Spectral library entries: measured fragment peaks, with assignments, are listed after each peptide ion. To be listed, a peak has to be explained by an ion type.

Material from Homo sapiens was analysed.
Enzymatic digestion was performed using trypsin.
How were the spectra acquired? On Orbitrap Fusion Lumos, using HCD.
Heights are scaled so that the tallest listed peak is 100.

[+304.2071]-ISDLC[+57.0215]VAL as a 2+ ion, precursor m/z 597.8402
m=203.139 i=15 = y2
m=305.214 i=3 = cleaved tag
m=390.303 i=5 = a1
m=418.299 i=25 = b1
m=487.321 i=2 = b2-H2O
m=505.331 i=10 = b2
m=602.348 i=4 = b3-H2O
m=620.358 i=100 = b3
m=705.447 i=6 = a4
m=733.442 i=73 = b4
m=865.478 i=17 = a5
m=893.472 i=64 = b5
m=964.548 i=3 = a6
m=992.540 i=4 = b6
Conf.: 0.98

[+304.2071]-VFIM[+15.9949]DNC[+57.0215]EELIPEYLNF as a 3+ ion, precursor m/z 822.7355
m=120.081 i=26 = Imm-F
m=136.076 i=38 = Imm-Y
m=166.086 i=10 = y1
m=199.107 i=31 = PE-CO internal
m=227.102 i=73 = PE internal
m=228.134 i=7 = LN internal
m=241.082 i=6 = EE-H2O internal
m=249.160 i=15 = YL-CO internal
m=259.092 i=11 = EE internal
m=263.069 i=8 = M[+15.9949]D internal
m=263.103 i=14 = y2-NH3
m=277.155 i=5 = YL internal
m=280.129 i=25 = y2
m=290.080 i=10 = C[+57.0215]E internal
m=340.186 i=6 = IPE internal
m=372.176 i=6 = EEL internal
m=376.288 i=9 = a1
m=377.112 i=9 = M[+15.9949]DN internal
m=390.166 i=80 = PEY internal
m=391.197 i=7 = YLN internal
m=401.112 i=6 = C[+57.0215]EE-H2O internal
m=404.283 i=62 = b1
m=419.123 i=20 = C[+57.0215]EE internal
m=503.250 i=23 = IPEY internal
m=532.207 i=6 = C[+57.0215]EEL internal
m=551.351 i=69 = b2
m=617.293 i=12 = PEYLN internal
m=636.440 i=11 = a3
m=664.435 i=100 = b3
m=747.471 i=7 = b4-CH4SO
m=765.347 i=5 = y6-NH3
m=782.371 i=20 = y6
m=811.470 i=52 = b4
m=862.499 i=9 = b5-CH4SO
m=926.497 i=22 = b5
m=976.541 i=7 = b6-CH4SO
m=1040.539 i=38 = b6
m=1200.570 i=10 = b7
m=1394.654 i=6 = b9-CH4SO
m=1458.654 i=12 = b9
m=1571.739 i=6 = b10
Conf.: 0.99

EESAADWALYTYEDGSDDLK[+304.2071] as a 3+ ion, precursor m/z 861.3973
m=136.075 i=37 = Imm-Y
m=159.091 i=9 = Imm-W
m=231.097 i=4 = a2
m=237.123 i=27 = YT-CO internal
m=241.081 i=4 = b2-H2O
m=247.107 i=5 = YT-H2O internal
m=258.123 i=3 = WA internal
m=259.092 i=4 = b2
m=265.118 i=13 = YT internal
m=293.112 i=9 = YE internal
m=302.113 i=3 = DW internal
m=305.214 i=8 = cleaved tag
m=318.092 i=5 = SDD internal
m=328.114 i=9 = b3-H2O
m=345.140 i=5 = SAAD internal
m=371.207 i=3 = WAL internal
m=373.150 i=9 = ADW internal
m=375.114 i=5 = DGSD internal
m=394.160 i=5 = TYE internal
m=399.150 i=10 = b4-H2O
m=408.139 i=7 = YED internal
m=444.187 i=4 = AADW internal
m=451.320 i=100 = y1
m=470.188 i=8 = b5-H2O
m=509.187 i=3 = TYED internal
m=557.222 i=3 = YTYE internal
m=564.404 i=36 = y2
m=585.214 i=6 = b6-H2O
m=603.226 i=3 = b6
m=679.431 i=27 = y3
m=771.293 i=6 = b7-H2O
m=789.302 i=3 = b7
m=794.458 i=24 = y4
m=842.331 i=6 = b8-H2O
m=881.490 i=11 = y5
m=938.511 i=21 = y6
m=955.412 i=3 = b9-H2O
m=973.425 i=5 = b9
m=1035.527 i=6 = y7-H2O
m=1053.538 i=18 = y7
m=1164.571 i=5 = y8-H2O
m=1182.581 i=11 = y8
m=1345.645 i=4 = y9
Conf.: 0.99